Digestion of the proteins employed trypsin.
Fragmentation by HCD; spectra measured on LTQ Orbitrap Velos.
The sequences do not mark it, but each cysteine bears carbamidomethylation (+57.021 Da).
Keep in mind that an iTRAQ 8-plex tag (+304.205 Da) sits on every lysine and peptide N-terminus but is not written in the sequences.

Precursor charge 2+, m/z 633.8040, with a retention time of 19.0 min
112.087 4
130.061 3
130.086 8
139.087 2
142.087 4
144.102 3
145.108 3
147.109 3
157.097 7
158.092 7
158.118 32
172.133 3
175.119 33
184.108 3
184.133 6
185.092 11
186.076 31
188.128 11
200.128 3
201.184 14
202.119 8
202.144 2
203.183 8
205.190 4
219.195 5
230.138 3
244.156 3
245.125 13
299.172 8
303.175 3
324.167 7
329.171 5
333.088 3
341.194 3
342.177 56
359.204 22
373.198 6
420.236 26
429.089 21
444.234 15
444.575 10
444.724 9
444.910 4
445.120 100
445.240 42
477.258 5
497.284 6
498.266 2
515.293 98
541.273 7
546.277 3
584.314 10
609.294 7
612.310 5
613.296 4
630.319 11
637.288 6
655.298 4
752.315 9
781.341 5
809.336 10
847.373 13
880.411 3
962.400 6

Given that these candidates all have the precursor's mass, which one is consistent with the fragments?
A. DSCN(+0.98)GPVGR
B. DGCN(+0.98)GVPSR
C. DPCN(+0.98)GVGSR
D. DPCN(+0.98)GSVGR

(B)

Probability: 99%
Matched peaks:
* 112.087 = imm R-NH3
* 157.097 = int GV
* 158.092 = y_1-NH3
* 175.119 = y_1
* 185.092 = int PS
* 245.125 = y_2-NH3
* 333.088 = int GCN(+0.98)
* 341.194 = y_3-H2O
* 342.177 = y_3-NH3
* 359.204 = y_3
* 420.236 = b_1
* 477.258 = b_2
* 497.284 = y_5-H2O
* 498.266 = y_5-NH3
* 515.293 = y_5
* 609.294 = a_3
* 612.310 = y_6-H2O
* 613.296 = y_6-NH3
* 630.319 = y_6
* 637.288 = b_3
* 752.315 = b_4
* 781.341 = a_5
* 809.336 = b_5
* 847.373 = y_8